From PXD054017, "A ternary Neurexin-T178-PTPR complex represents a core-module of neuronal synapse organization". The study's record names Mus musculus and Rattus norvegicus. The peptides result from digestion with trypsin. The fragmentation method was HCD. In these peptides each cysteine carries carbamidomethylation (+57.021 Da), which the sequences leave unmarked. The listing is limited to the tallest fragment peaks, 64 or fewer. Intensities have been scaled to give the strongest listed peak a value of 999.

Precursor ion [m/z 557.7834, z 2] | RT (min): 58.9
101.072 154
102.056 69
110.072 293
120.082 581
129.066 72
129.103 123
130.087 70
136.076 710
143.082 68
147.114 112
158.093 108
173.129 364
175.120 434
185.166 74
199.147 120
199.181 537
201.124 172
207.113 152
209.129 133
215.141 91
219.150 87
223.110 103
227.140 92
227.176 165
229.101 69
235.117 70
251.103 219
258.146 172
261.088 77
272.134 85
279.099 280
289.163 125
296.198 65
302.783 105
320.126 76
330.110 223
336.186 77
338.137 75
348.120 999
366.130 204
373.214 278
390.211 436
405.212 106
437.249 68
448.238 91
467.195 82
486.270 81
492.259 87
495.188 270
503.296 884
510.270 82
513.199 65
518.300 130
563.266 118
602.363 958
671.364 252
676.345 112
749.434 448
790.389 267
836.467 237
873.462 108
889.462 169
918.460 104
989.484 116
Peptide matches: {"[Formyl]-SYSFVLTNR": 0.90}
Chemical formula: C50H75N13O16 | Calculated monoisotopic mass: 1113.5455 Da | Error: +6.1 ppm | Bond coverage: 7 of 8 | Observed mass: 1113.552 Da | Order not shown by the fragments: S1-Y2
Matched peaks: 175.120 (y1+), 289.163 (y2+), 390.211 (y3+), 503.296 (y4+), 602.363 (y5+), 749.434 (y6+), 836.467 (y7+), 279.099 (b2+), 366.130 (b3+), 513.199 (b4+), 158.093 (y1-NH3+), 272.134 (y2-NH3+), 486.270 (y4-NH3+), 261.088 (b2-H2O+), 348.120 (b3-H2O+), 495.188 (b4-H2O+), 251.103 (a2+), 338.137 (a3+), 215.141 (internal LT), 120.082 (Imm-F), 136.076 (Imm-Y)